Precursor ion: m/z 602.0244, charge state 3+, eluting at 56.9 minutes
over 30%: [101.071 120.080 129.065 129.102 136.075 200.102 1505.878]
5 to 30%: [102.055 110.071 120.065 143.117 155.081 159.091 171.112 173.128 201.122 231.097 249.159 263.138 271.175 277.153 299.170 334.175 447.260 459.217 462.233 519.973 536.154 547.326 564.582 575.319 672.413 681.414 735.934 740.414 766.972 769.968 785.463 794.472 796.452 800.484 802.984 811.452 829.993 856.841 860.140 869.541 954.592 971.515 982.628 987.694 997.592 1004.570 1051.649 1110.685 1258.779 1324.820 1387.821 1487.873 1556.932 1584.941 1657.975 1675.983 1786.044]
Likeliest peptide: GAAVYLLSKTPKLLTQT, 0.99
Mods: none | Chemical formula: C83H142N20O24 | Calculated monoisotopic mass: 1803.0506 Da | Mass error: +0.4 ppm | Bond coverage: 8 of 16 | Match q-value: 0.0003 | From protein: Cartilage intermediate layer protein (CILP, A0AAA9TBD5) | Protein positions: 241-257 | Species: Bos taurus | Neutral mass: 1803.051 Da | Residues whose order the peaks leave open: G1-A2, L7-T10, P11-T15
Explained peaks: 101.071 (a2), 102.055 (y1-H2O), 120.065 (y1), 129.065 (b2), 136.075 (immonium Y), 143.117 (internal AV-CO), 171.112 (internal AV), 173.128 (internal LS-CO), 200.102 (b3), 201.122 (internal LS), 231.097 (y2-NH3), 249.159 (internal YL-CO), 263.138 (internal VY), 271.175 (a4), 277.153 (internal YL), 299.170 (b4), 334.175 (internal AVY), 447.260 (internal AVYL), 462.233 (b5), 575.319 (b6), 769.968 (b15-H2O^2), 794.472 (y14-NH3^2), 800.484 (y7), 802.984 (y14^2), 829.993 (y15-NH3^2), 1004.570 (b10), 1324.820 (y12-H2O), 1487.873 (y13-H2O), 1505.878 (y13), 1556.932 (b15), 1657.975 (y15-H2O), 1675.983 (y15)

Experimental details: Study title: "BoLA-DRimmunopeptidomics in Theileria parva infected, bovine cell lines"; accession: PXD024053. Material from Bos taurus was analysed. There was no protease digestion in this experiment.